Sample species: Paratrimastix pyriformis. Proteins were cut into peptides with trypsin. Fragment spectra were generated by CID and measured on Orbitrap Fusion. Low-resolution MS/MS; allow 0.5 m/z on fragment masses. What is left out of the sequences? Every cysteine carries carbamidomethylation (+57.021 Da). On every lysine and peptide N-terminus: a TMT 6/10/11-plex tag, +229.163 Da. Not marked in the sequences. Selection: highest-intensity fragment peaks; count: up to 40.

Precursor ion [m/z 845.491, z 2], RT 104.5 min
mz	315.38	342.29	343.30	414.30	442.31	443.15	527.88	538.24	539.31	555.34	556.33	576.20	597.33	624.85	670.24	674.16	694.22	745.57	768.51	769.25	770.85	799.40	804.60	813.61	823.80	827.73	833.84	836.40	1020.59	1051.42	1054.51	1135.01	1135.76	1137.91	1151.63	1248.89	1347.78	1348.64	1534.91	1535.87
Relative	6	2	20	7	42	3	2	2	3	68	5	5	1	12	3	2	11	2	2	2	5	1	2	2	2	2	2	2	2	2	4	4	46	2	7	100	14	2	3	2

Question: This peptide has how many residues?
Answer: The peptide is 14 residues long.

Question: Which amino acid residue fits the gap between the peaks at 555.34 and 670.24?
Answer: Subtraction gives 114.90, which matches the residue mass of aspartate (D) (115.03).

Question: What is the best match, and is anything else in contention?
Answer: IVPPPASEDPIAVR
Conf.: 99%

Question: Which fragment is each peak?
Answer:
315.38,a1
343.30,b1
414.30,a2
442.31,b2
443.15,b2+i
538.24,y5-NH3
539.31,b3
555.34,y5
556.33,y5+i
576.20,y11^2
624.85,y12^2
670.24,y6
1020.59,b8
1054.51,y10
1135.76,b9
1151.63,y11
1248.89,y12
1347.78,y13
1348.64,y13+i

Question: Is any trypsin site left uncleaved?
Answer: No site was missed.

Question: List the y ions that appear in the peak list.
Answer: y5, y6, y10, y11, y12 and y13.